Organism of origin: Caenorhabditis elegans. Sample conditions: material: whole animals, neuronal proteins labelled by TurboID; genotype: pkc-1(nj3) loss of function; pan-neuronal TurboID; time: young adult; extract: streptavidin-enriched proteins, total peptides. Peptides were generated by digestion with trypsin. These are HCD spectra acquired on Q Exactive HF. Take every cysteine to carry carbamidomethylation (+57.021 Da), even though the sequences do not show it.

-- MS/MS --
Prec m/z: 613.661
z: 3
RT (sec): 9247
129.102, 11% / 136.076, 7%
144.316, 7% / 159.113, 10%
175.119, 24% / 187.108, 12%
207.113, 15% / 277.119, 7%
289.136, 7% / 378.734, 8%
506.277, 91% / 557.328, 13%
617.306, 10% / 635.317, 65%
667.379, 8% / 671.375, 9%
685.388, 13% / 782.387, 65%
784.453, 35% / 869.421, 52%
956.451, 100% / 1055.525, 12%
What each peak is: 175.119 -> y1, 506.277 -> y4, 635.317 -> y5, 782.387 -> y6, 869.421 -> y7, 956.451 -> y8, 1055.525 -> y9, 685.388 -> b6, 784.453 -> b7, 289.136 -> y2-NH3, 617.306 -> y5-H2O, 667.379 -> b6-H2O, 159.113 -> internal-SV-CO, 187.108 -> internal-SV, 277.119 -> internal-FE
Assignment: LNKLESVVSSFESIMR
Confidence: 0.99
Alternatives: -
Formula: C80H135N21O26S
Calculated monoisotopic mass: 1837.9608 Da
Matched intensity: 88%
Cleavages seen: 8 of 15
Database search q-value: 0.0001
Order not shown by the fragments: L1-S6, S13-M15